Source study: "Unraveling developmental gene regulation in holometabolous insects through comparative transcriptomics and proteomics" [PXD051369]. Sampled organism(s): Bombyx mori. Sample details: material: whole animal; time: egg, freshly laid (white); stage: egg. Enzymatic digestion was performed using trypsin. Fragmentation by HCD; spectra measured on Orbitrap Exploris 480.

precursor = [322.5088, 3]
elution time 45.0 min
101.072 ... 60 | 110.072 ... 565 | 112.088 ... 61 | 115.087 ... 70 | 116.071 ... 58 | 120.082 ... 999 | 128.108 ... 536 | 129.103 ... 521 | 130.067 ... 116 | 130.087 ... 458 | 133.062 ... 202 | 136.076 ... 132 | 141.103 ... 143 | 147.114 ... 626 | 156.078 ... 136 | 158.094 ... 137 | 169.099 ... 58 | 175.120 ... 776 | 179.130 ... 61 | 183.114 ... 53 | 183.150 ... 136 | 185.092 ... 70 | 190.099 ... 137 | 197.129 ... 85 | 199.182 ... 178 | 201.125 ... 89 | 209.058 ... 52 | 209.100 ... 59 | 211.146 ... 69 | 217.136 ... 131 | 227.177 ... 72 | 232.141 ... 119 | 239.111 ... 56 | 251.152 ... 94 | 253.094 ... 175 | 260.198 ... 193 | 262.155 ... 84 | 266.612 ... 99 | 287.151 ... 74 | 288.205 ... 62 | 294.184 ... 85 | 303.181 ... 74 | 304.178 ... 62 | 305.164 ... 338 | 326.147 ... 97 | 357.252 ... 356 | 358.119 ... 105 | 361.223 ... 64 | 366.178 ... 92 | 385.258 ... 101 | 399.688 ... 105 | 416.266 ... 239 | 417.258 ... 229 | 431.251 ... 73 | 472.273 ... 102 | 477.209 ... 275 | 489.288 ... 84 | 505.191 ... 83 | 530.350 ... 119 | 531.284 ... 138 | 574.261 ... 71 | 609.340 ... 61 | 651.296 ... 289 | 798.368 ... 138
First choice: DQLHDPLK, almost certain, 99%
Precursor mass error: +7.0 ppm | Intensity explained: 30% | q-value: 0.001 | Measured neutral mass: 964.505 Da
Peak identities:
- immonium Q, 101.072
- immonium H, 110.072
- y1-H2O, 129.103
- y1-NH3, 130.087
- y1, 147.114
- y3++, 179.130
- b4-NH3++, 239.111
- y2, 260.198
- y3, 357.252
- int(LHD), 366.178
- b4-NH3, 477.209
- y5, 609.340